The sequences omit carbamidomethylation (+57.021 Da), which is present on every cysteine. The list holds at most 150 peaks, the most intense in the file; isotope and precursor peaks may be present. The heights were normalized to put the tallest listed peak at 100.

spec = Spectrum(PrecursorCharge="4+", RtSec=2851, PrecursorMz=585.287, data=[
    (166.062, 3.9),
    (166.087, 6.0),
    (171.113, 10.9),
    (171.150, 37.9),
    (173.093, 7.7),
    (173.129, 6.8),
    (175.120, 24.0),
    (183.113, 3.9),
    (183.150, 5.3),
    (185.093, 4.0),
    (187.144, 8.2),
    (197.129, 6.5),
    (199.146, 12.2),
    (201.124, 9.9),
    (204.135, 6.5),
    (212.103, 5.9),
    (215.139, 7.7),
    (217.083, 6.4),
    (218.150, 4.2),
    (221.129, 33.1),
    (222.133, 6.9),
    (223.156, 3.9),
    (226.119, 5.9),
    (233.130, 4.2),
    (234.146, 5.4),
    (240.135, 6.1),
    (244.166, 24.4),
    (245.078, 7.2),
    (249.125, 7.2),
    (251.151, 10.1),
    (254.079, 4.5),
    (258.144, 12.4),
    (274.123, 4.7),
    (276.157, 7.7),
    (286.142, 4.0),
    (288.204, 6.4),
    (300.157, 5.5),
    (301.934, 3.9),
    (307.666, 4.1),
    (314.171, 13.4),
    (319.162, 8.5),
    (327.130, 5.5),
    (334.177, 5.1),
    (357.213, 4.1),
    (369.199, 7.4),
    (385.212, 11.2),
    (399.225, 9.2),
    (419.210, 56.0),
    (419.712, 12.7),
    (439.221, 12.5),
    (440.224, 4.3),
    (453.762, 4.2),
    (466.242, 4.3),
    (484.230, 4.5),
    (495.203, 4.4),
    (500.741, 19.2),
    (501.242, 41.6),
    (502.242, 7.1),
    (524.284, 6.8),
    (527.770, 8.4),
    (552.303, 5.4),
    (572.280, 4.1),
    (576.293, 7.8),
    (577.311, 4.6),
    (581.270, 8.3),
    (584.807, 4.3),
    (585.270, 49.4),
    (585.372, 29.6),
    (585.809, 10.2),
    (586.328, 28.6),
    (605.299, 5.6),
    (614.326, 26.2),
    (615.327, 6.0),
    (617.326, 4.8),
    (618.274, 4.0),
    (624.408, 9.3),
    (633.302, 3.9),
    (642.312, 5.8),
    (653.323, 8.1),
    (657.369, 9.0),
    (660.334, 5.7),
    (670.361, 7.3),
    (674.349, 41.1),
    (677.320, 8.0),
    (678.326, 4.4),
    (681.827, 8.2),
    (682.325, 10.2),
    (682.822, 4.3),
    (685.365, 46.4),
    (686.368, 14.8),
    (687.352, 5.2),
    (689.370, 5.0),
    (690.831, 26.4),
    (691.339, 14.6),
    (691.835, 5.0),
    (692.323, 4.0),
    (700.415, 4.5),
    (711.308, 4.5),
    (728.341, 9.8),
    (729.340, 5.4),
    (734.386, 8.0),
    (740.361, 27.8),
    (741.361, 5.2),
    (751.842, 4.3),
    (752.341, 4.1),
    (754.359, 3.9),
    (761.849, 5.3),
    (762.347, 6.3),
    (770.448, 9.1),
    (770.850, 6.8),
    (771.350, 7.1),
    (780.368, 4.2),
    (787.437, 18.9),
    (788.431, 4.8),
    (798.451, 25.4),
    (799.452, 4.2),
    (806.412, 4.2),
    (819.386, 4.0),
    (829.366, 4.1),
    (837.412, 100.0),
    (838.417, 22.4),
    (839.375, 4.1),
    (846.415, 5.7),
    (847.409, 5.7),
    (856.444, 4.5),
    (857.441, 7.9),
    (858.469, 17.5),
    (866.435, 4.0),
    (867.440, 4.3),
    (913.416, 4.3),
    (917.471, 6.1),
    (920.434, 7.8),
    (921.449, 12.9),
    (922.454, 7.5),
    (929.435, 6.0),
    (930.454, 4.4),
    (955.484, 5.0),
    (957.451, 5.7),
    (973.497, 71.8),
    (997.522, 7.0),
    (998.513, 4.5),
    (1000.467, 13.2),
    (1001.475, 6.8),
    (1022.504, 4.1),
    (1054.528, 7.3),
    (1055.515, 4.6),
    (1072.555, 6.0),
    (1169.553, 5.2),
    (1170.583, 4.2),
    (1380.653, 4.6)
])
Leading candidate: DRTQIAICPNN(+0.98)HEVHIYEK
Assignment confidence: low, 60%
Other possibilities: DRTQIAICPN(+0.98)NHEVHIYEK (very low, 35%)
These differ only in where the modification sits.
Taxon: Homo sapiens
Fragment annotation (first sequence):
m/z 685.365: b6
m/z 501.242: b4
m/z 586.328: a5
m/z 690.831: y11++
m/z 614.326: b5
m/z 798.451: b7
m/z 686.368: b6 isotope
m/z 439.221: y3
m/z 258.144: y2-H2O
m/z 682.325: y11-NH3++
m/z 770.448: a7
m/z 657.369: a6
m/z 527.770: y8++
m/z 681.827: y11-H2O++
m/z 576.293: b10-H2O++
m/z 276.157: y2
m/z 1054.528: y8
m/z 771.350: y12++ isotope
m/z 502.242: b4 isotope
m/z 770.850: y12++
m/z 762.347: y12-NH3++
m/z 917.471: y7
m/z 615.327: b5 isotope
m/z 642.312: y10++
m/z 327.130: internal PNN(+0.98)
m/z 552.303: y4
m/z 761.849: y12-H2O++
m/z 1169.553: b10
m/z 334.177: b6-H2O++
m/z 689.370: y5
m/z 788.431: y6
m/z 1055.515: b9
m/z 1380.653: y11
m/z 440.224: y3 isotope
m/z 682.822: y11-NH3++ isotope
m/z 799.452: b7 isotope
m/z 307.666: b5++
m/z 633.302: y10-H2O++

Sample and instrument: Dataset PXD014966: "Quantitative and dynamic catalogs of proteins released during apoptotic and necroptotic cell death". Organism: Homo sapiens. Recorded for this sample: treatment: vehicle (DMSO); time: 7 h; method: label-free. Digestion was done with trypsin. Precursor fragmentation: HCD.